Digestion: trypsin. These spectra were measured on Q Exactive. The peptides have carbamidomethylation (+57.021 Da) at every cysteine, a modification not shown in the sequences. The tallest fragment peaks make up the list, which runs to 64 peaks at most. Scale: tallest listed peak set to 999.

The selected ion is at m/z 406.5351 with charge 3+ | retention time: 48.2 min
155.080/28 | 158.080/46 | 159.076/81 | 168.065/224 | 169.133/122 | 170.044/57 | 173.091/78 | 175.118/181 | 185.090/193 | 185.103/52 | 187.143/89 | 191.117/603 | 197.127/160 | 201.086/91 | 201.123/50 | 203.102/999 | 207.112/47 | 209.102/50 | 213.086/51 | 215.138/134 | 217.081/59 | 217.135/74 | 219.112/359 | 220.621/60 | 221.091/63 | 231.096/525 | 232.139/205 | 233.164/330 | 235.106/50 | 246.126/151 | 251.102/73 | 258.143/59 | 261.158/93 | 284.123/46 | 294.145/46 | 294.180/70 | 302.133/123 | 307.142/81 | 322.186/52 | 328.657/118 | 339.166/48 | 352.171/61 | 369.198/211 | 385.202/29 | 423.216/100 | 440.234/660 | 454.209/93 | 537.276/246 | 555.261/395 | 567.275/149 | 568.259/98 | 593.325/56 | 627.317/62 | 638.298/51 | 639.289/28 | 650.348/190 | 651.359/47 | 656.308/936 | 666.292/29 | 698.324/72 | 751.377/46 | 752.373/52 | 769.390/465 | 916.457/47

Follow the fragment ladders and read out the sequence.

The neutral mass calculated from the precursor m/z 406.5351 and charge 3+ is 1216.583 Da.

y series, C-terminal residue first, counted from water plus a proton (19.018):
y1 175.118: +156.100 = R
y2 232.139: +57.021 = G
y3 369.198: +137.059 = H
y4 440.234: +71.036 = A
y5 555.261: +115.027 = D
y6 656.308: +101.047 = T
y7 769.390: +113.082 = L/I
y8 916.457: +147.067 = F
End of the y ladder to MH+: 301.13 = an open gap

Here is the b series, read from the N-terminus and starting from a proton (1.007):
b2 231.096: +230.089 = a gap that could be E + T
b3 302.133: +71.037 = A

Together the steps give [230.089 Da]AFLTDAHGR, with each open stretch written as its mass. L stands for leucine or isoleucine, which have the same mass.

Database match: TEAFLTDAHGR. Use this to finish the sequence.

TE accounts for the 230.089 gap (calc. 230.090).
Its calculated mass is 1216.584 Da, and the precursor gives 1216.583.

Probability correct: 0.99
Fragment ions: 173.091 = EA-CO internal, 175.118 = y1, 185.103 = y3++, 187.143 = LT-CO internal, 191.117 = AF-CO internal, 197.127 = LT-H2O internal, 201.086 = EA internal, 203.102 = a2, 209.102 = AH internal, 213.086 = b2-H2O, 215.138 = LT internal, 217.081 = TD internal, 219.112 = AF internal, 220.621 = y4++, 231.096 = b2, 232.139 = y2, 233.164 = FL-CO internal, 261.158 = FL internal, 284.123 = b3-H2O, 302.133 = b3, 328.657 = y6++, 352.171 = y3-NH3, 369.198 = y3, 385.202 = y7++, 440.234 = y4, 555.261 = y5, 638.298 = y6-H2O, 656.308 = y6, 751.377 = y7-H2O, 769.390 = y7, 916.457 = y8